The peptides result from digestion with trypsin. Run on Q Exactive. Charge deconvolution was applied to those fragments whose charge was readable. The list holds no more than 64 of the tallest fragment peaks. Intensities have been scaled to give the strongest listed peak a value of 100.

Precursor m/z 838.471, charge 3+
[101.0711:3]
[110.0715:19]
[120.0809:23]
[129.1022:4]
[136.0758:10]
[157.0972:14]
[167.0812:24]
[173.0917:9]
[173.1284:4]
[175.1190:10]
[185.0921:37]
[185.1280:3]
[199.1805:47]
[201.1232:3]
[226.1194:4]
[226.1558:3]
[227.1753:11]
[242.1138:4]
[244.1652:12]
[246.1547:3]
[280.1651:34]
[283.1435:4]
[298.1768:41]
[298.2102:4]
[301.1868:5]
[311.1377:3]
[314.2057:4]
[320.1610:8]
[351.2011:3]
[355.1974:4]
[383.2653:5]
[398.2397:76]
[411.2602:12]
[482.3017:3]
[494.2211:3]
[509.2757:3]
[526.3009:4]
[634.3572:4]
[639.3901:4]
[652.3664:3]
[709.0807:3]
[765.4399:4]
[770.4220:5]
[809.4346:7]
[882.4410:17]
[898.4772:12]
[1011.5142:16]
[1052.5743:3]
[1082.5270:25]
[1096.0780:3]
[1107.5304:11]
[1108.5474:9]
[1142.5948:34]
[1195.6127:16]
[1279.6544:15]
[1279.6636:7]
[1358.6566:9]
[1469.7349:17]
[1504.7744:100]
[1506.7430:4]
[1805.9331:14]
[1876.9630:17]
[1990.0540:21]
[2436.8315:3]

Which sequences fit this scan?
IIPSILASTLPQHMLQMLQPGPK, probability 99%

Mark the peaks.
y(13) at 1504.7744, y(4) at 398.2397, a(2) at 199.1805, int(IPS) at 298.1768, int(PS) at 185.0921, int(IPS-H2O) at 280.1651, y(10) at 1142.5948, int(PS-H2O) at 167.0812, y(18) at 1990.0540, Imm-H at 110.0715, y(17) at 1876.9630, y(16) at 1805.9331, int(PS-CO) at 157.0972, b(4) at 411.2602, y(2) at 244.1652, y(8) at 898.4772, b(2) at 227.1753, y(11) at 1279.6636, y(14)^2 at 809.4346, y(3) at 301.1868, a(4) at 383.2653, y(7) at 770.4220, int(ILA) at 298.2102, y(1)-H2O at 129.1022, int(PQ) at 226.1194, int(SI-CO) at 173.1284, int(SIL) at 314.2057, y(5) at 526.3009, Imm-Q at 101.0711, int(PQHM) at 494.2211, y(5)-NH3 at 509.2757, y(2)-H2O at 226.1558, int(SI) at 201.1232, int(LA) at 185.1280

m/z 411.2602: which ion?
m/z 411.2602 is labelled b(4), which refers to the first 4 residues (IIPS), charge 1+.